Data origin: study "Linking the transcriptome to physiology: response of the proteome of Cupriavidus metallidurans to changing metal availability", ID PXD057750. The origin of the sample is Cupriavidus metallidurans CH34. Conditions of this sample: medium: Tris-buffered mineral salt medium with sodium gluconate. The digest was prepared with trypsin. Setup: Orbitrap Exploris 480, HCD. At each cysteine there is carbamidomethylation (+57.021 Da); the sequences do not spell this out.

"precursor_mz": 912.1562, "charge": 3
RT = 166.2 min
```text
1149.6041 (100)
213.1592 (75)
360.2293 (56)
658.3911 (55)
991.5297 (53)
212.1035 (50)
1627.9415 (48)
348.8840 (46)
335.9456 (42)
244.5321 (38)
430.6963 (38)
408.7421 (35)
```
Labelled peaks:
991.5297: y_9+
1149.6041: y_11+
213.1592: b_2+
360.2293: b_3+
658.3911: b_6+
212.1035: internal NP
Possible identities:
- LVFIANPNNPTGTFVSAAEIEAFLAK, tentative, 60%
- anything else, tentative, 40%
Neutral mass: 2733.447 Da